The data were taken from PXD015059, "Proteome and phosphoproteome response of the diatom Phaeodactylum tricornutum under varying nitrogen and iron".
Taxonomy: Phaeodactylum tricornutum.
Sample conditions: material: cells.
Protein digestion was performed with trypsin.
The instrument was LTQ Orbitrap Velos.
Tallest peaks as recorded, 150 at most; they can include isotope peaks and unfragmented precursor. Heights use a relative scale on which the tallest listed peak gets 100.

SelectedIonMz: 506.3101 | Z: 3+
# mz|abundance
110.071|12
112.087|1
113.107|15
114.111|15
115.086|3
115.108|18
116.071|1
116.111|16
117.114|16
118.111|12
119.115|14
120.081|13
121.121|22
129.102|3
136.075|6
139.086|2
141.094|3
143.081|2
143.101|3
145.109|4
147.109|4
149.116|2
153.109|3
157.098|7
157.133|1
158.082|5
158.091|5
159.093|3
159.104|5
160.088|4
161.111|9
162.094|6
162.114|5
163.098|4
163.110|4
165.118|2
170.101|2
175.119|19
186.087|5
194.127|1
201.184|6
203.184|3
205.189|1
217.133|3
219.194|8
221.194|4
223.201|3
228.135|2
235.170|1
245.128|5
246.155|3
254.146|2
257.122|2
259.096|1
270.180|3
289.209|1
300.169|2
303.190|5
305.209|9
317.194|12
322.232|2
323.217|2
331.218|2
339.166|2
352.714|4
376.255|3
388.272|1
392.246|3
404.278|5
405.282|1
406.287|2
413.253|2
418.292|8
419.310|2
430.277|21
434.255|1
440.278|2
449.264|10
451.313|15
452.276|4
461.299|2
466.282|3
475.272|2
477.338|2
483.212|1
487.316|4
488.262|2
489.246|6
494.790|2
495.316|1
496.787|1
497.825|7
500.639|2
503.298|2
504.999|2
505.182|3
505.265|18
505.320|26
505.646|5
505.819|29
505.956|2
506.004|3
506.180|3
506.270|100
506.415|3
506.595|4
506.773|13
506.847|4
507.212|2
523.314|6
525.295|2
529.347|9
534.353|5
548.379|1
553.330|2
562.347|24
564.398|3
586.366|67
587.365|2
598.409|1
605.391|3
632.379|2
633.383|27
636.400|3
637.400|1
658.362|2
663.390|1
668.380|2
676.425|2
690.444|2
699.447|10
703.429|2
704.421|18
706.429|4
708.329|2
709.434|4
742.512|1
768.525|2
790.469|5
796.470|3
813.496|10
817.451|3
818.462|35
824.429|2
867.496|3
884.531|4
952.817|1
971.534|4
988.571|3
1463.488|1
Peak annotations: y1 = 175.119 | y2 = 246.155 | y3 = 317.194 | y4 = 430.277 | y5 = 529.347 | y6 = 586.366 | y7 = 699.447 | y8 = 813.496 | y9 = 884.531 | b1 = 392.246 | b2 = 449.264 | b3 = 562.347 | b4 = 633.383 | b5 = 704.421 | b6 = 818.462 | b8 = 988.571 | y1-NH3 = 158.091 | y3-NH3 = 300.169 | y4-NH3 = 413.253 | y8-NH3 = 796.470 | y9-NH3 = 867.496 | y9-NH3++ = 434.255 | b8-NH3 = 971.534 | a3 = 534.353 | a4 = 605.391 | a5 = 676.425 | a6 = 790.469 | parent-NH3+++ = 500.639 | internal AA-CO = 115.086 | internal GV-CO = 129.102 | internal AA = 143.081 | internal GV = 157.098 | internal AN = 186.087 | internal NI = 228.135 | internal AAN = 257.122 | internal IGV = 270.180 | imm R-NH3 = 112.087 | reporter ion = 113.107 | reporter ion = 114.111 | reporter ion = 115.108 | reporter ion = 116.111 | reporter ion = 117.114 | reporter ion = 118.111 | reporter ion = 119.115 | reporter ion = 121.121 | y6 isotope = 587.365
Candidates, best first:
  (itraq8)-SGLAANIGVLAAR - 0.99
Modifications: an iTRAQ 8-plex tag on the N-terminus | Elemental formula: C59[13C]7H117N20[15N]O19 | Calculated mass: 1515.9040 Da | Explained intensity: 48% | Bonds covered: 12 of 12 | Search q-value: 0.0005 | Protein match: Uncharacterized protein (PTTT1_LOCUS14250, A0A8J9S3Q2) | Species: Phaeodactylum tricornutum | Measured neutral mass: 1515.908 Da | Order not shown by the fragments: none